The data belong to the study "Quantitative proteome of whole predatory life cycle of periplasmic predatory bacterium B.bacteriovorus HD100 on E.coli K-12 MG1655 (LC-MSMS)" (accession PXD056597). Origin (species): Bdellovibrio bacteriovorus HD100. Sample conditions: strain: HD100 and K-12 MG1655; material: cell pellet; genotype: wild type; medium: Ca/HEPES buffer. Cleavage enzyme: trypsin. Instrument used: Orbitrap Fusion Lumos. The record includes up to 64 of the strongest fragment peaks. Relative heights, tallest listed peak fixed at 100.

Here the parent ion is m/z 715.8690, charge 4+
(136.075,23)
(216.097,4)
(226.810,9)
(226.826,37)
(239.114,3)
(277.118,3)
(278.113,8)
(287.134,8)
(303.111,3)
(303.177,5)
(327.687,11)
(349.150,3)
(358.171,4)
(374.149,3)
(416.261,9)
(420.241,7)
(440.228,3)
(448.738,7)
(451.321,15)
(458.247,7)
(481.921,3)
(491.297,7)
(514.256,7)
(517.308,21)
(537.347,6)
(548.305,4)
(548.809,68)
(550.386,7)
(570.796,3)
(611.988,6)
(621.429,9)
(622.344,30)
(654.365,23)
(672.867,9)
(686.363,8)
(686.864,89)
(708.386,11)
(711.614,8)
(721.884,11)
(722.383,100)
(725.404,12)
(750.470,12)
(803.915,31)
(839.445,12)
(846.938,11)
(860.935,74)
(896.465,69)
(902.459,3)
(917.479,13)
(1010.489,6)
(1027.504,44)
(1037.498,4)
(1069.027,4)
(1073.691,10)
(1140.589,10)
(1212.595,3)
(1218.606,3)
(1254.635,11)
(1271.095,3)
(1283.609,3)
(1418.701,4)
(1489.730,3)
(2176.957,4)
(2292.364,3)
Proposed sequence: (+304.21)-DEK(+304.21)DFEAYNLMGNAHTLQR (almost certain)
Modifications: a TMTpro tag on the N-terminus and a TMTpro tag on K3; Chemical formula: C112[13C]14H196N30[15N]4O39S; Calculated monoisotopic mass: 2859.4471 Da; Precursor mass error: -0.1 ppm; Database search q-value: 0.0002; Source protein: Probable O-linked GlcNAc transferase (Bd3840, Q6MGT2); Location: 202-220; Protein's organism: Bdellovibrio bacteriovorus; Precursor neutral mass: 2859.447 Da
Assignments: 722.383 -> b7 2+; 686.864 -> b6 2+; 860.935 -> b9 2+; 896.465 -> y8; 548.809 -> b4 2+; 1027.504 -> y9; 803.915 -> b8 2+; 622.344 -> b5 2+; 654.365 -> y5; 136.075 -> immonium Y; 517.308 -> y4; 917.479 -> b10 2+; 725.404 -> y6; 839.445 -> y7; 327.687 -> y5 2+; 1254.635 -> y11; 1140.589 -> y10; 416.261 -> y3; 711.614 -> precursor-NH3 4+; 278.113 -> internal-YN; 514.256 -> y9 2+; 491.297 -> b3 2+; 420.241 -> b1; 448.738 -> y8 2+; 1010.489 -> y9-NH3; 303.177 -> y2; 349.150 -> internal-AYN; 277.118 -> internal-FE; 570.796 -> y10 2+; 440.228 -> y8-NH3 2+; 1212.595 -> y18-NH3 2+; 239.114 -> internal-HT; 303.111 -> internal-MGN; 374.149 -> internal-MGNA